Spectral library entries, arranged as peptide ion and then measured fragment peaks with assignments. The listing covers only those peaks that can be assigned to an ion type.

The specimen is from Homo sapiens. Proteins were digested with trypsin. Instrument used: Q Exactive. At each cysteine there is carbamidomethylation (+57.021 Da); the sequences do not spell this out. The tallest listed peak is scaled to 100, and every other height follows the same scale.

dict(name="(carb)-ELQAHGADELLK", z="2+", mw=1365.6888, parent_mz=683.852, mz=np.array([994.4230,882.4678,953.5074,745.4084,1107.5103,977.3978,865.3729,173.0558,532.7770,441.7382,286.1400,502.3245,750.3571,485.2333,597.8307,260.1969,414.1978,679.3187,675.3403,688.3915,242.1499,147.1138,450.2464,477.2576,373.2812,130.0865,129.1024,381.1511]), RelativeIntensity=np.array([100,97,92,84,73,24,23,17,17,16,15,12,9,9,8,8,7,7,7,7,6,6,5,4,4,4,4,3]), assignment=["b9","y8","y9","y7","b10","b9-NH3","b8","b1","y10-NH3++","y8++","b2","y4","b7","b4","y11++","y2","b3","b6","prec-NH3++","y6","int. LQ","y1","int. LQAH","y9++","y3","y1-NH3","y1-H2O","int. HGAD"])
Match probability: 0.90

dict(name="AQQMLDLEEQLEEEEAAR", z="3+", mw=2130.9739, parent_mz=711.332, mz=np.array([833.3634,946.4464,704.3210,1074.5079,815.3600,1203.5525,575.2777,1057.4912,687.3138,446.2371,328.1628,317.1944,572.2814,241.0812,200.1031,259.0924,557.2736,175.1191,358.1621,243.1335,215.1389]), RelativeIntensity=np.array([100,81,56,37,28,26,19,17,13,10,6,6,4,4,3,3,3,2,1,1,1]), assignment=["y7","y8","y6","y9","y7-H2O","y10","y5","y9-NH3","b6","y4","b3","y3","b5","int. EE-H2O","b2","int. EE","y5-H2O","y1","int. DLE","int. LE","int. LE-CO"])
Match probability: 0.99